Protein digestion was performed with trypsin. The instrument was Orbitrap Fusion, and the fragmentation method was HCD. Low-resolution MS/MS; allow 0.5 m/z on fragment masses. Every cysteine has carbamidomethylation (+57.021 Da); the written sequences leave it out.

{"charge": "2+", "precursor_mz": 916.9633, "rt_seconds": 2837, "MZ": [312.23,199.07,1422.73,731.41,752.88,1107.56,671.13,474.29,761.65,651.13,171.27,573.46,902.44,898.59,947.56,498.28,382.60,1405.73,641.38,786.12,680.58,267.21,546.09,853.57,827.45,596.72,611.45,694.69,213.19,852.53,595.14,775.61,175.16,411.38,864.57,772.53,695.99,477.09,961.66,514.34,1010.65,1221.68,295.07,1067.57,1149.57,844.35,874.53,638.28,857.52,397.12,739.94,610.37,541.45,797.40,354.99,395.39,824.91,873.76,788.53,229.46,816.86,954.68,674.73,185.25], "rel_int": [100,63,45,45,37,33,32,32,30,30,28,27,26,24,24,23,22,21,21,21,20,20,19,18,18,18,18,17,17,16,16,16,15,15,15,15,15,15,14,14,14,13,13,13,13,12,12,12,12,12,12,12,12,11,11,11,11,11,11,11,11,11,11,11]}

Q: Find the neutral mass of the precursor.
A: Neutral mass: 1831.912 Da; formula: (m/z − 1.00728) × 2.

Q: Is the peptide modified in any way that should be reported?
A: Modifications to report: none.

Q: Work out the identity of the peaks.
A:
mz,ion
175.16,y1
474.29,y4
573.46,y5
731.41,y7
947.56,y9
1107.56,y10
1221.68,y11
611.45,y11++
1422.73,y13
761.65,y14++
199.07,b2
312.23,b3
411.38,b4
498.28,b5
171.27,a2

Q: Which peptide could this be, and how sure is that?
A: {"VVIVSNNCTDGTVEAVR": "firm"}

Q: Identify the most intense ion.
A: What appears at m/z 312.23 is b3, namely the first 3 residues (VVI), charge 1+.

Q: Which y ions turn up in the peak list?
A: y1, y4, y5, y7, y9, y10, y11, y13 and y14.

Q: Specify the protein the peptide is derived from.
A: Glycosyltransferase (KEC54_06980, A0AAX3WIA3), residues 42 to 58; it is shared, with other genes numbering 1.

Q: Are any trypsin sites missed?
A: No missed sites.